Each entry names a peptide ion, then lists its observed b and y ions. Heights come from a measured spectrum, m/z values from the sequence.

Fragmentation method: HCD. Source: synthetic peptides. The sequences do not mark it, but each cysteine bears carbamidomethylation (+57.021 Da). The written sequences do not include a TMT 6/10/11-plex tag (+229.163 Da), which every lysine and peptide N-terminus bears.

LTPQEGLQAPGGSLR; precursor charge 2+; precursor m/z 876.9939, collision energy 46
175.119/59.0 y1
288.203/9.0 y2
343.254/100.0 b1
375.235/3.0 y3
432.257/5.0 y4
444.302/52.0 b2
489.278/4.0 y5
586.331/33.0 y6
657.368/16.0 y7
669.413/10.0 b4
785.426/10.0 y8
798.456/8.0 b5
855.477/17.0 b6
898.510/4.0 y9
955.532/15.0 y10
968.561/4.0 b7
1084.575/3.0 y11
1096.620/3.0 b8
1212.633/2.0 y12
1309.686/7.0 y13

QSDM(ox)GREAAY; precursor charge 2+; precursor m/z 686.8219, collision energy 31
182.081/10.7 y1
253.118/7.1 y2
358.229/21.4 b1
445.261/7.1 b2
460.727/7.1 b6 2+
525.248/7.1 b7 2+
560.288/100.0 b3
560.766/7.1 b8 2+
596.285/21.4 b9 2+
666.321/14.3 y6
707.323/17.9 b4
813.356/39.3 y7
928.383/3.6 y8
1015.415/14.3 y9

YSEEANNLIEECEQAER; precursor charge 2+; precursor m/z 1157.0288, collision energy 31
175.119/50.0 y1
393.234/50.0 b1
609.308/50.0 b3
738.351/100.0 b4
809.388/50.0 b5
1037.474/50.0 b7
1050.416/50.0 y8
1150.558/50.0 b8
1263.642/50.0 b9

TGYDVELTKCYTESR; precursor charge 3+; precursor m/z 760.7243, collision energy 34
175.119/40.0 y1
262.151/100.0 y2
331.218/20.0 b1
388.239/6.7 b2
551.303/6.7 b3
586.800/6.7 y7 2+
655.305/6.7 y5
666.330/80.0 b4
693.866/33.3 y9 2+
733.419/20.0 b9 2+
758.387/6.7 y10 2+
765.398/13.3 b5
807.922/60.0 y11 2+
813.434/13.3 b10 2+
815.335/6.7 y6
894.441/26.7 b6
894.966/6.7 b11 2+
975.477/13.3 y14 2+
1010.011/33.3 b13 2+
1053.527/20.0 b14 2+